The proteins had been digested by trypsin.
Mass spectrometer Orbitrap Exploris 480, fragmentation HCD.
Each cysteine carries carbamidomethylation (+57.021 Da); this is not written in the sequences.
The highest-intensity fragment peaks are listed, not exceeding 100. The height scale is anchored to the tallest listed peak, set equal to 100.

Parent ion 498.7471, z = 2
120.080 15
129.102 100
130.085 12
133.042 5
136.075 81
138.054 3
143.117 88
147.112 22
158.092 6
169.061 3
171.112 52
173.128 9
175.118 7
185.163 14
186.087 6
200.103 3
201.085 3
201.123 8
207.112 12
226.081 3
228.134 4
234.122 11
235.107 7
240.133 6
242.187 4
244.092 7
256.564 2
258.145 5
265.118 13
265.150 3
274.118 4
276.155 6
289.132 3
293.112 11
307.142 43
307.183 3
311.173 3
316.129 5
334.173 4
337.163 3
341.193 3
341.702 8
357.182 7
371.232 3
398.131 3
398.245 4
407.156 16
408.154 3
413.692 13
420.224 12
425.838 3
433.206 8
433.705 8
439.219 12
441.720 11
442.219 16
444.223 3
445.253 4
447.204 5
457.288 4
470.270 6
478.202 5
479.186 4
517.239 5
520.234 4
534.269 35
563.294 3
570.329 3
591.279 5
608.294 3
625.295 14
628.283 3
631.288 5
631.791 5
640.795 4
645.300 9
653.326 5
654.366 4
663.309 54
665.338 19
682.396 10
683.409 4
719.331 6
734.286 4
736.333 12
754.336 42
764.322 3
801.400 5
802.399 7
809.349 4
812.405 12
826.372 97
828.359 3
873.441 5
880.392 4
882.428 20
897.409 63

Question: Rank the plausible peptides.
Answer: {"VAYENLCK": "90%"}

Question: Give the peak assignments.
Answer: {"129.102": "y1-H2O", "826.372": "y6", "143.117": "a2", "136.075": "Imm-Y", "897.409": "y7", "663.309": "y5", "171.112": "b2", "307.142": "y2", "534.269": "y4", "147.112": "y1", "407.156": "internal YEN", "265.118": "internal YE-CO", "413.692": "y6++", "130.085": "y1-NH3", "420.224": "y3", "207.112": "internal AY-CO", "293.112": "internal YE", "645.300": "y5-H2O", "235.107": "internal AY", "244.092": "internal EN", "517.239": "y4-NH3", "133.042": "Imm-C(cam)", "274.118": "internal LC", "334.173": "b3", "520.234": "internal YENL", "809.349": "y6-NH3", "228.134": "internal NL", "289.132": "y2-H2O", "226.081": "internal EN-H2O"}

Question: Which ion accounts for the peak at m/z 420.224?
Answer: The ion y3 gives the peak at m/z 420.224; it corresponds to the last 3 residues (LCK), charge 1+.